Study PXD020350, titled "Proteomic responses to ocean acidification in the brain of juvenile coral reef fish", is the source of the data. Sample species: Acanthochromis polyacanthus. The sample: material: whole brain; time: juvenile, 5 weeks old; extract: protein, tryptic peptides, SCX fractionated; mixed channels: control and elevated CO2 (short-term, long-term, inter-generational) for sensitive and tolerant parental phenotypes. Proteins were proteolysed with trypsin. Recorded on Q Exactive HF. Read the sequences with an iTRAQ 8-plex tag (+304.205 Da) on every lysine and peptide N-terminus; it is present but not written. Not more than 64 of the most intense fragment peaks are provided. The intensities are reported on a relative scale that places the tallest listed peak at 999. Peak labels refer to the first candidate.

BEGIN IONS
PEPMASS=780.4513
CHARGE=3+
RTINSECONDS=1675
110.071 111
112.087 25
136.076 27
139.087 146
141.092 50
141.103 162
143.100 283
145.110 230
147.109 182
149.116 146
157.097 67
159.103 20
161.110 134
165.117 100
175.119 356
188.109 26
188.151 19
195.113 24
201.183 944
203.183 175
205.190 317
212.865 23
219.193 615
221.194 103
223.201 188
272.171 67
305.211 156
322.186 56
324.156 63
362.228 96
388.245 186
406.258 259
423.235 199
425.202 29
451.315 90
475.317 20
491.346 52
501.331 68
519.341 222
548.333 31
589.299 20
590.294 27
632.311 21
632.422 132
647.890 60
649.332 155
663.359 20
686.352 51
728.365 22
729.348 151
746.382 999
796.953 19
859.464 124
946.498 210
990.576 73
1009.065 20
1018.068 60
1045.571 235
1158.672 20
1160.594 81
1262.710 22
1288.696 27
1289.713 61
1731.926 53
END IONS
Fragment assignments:
175.119  y1 +R
322.186  y2 +F
423.235  y3 +T
649.332  y5 +PE
746.382  y6 +P
859.464  y7 +I
946.498  y8 +S
1045.571  y9 +V
1160.594  y10 +D
796.953  y11^2 +K
406.258  b1 +T
519.341  b2 +L
632.422  b3 +I
647.890  b6^2 +DKD
632.311  y5-NH3
728.365  y6-H2O
729.348  y6-NH3
501.331  b2-H2O
491.346  a2
324.156  internal-PPE
425.202  internal-PPET
663.359  internal-DKD
112.087  imm R-NH3
305.211  tag ion
Best candidate: TLIDKDVSIPPETFR
Estimated probability: 0.99
Elemental formula: C92[13C]14H175N25[15N]2O31
Monoisotopic mass: 2338.3358 Da
Cleavages seen: 13 of 14
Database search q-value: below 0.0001
Observed mass: 2338.332 Da